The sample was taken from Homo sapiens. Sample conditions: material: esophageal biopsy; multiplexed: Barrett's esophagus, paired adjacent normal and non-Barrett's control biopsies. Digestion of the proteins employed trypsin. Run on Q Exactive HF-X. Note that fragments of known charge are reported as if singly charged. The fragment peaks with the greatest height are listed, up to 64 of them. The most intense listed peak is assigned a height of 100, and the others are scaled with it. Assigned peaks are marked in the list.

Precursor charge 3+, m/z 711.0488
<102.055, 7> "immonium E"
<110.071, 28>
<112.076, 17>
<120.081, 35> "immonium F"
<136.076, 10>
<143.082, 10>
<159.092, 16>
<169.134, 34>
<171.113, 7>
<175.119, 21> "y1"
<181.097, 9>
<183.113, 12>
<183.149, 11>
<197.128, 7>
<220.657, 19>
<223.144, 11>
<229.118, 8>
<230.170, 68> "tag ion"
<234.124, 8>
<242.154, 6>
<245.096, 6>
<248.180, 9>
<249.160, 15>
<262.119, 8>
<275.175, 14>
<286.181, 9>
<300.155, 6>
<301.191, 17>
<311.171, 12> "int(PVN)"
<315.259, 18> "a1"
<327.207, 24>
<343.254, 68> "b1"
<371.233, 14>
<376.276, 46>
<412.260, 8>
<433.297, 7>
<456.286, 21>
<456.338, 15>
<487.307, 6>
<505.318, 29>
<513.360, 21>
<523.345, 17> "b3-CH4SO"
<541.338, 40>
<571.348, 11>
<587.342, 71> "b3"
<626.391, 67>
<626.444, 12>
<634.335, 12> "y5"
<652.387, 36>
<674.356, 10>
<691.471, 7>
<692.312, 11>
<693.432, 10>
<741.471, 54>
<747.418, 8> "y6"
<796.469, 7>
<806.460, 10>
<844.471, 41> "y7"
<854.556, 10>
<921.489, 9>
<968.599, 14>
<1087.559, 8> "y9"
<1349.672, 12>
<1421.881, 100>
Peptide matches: {"(tmt)-IPM(ox)PVNFNEPLSMLQR": "90%"}
Modifications: a TMT 6/10/11-plex tag on the N-terminus and oxidation on M3; Calculated monoisotopic mass: 2130.1169 Da; Share of listed intensity explained: 30%; Cleavages seen: 7 of 15; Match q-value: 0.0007; Observed mass: 2130.125 Da; Order not shown by the fragments: P2-M3, P4-F7, N8-E9, S12-Q15